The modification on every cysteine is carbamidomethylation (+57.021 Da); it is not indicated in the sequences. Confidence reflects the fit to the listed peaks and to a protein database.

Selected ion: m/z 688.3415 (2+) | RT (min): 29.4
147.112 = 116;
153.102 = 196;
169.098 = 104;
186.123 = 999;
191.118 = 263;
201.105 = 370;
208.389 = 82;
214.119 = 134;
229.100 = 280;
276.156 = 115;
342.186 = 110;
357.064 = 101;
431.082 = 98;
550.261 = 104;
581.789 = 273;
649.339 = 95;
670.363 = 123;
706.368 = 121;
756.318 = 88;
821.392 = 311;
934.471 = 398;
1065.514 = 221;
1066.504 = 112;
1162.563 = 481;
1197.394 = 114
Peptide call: NVPMIDESTIEK, probability 99%
PTMs: none; Molecular formula: C58H98N14O22S; Theoretical neutral mass: 1374.6701 Da; Error: -1.2 ppm; Share of listed intensity explained: 73%; Cleavages seen: 7 of 11; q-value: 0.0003; Measured neutral mass: 1374.668 Da; Order not fixed by the main ion series: N1-V2, E7-I10
Fragment assignments:
- 147.11: y1
- 276.16: y2
- 706.37: y6
- 821.39: y7
- 934.47: y8
- 1065.51: y9
- 1162.56: y10
- 581.79: y10(2+)
- 214.12: b2
- 186.12: a2
- 201.11: int(PM-CO)
- 229.10: int(PM)
- 342.19: int(PMI)

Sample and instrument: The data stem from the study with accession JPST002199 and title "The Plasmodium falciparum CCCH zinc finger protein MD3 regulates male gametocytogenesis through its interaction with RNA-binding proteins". Sample details: organism: Plasmodium falciparum. Cleavage enzyme: trypsin. Acquired with HCD fragmentation.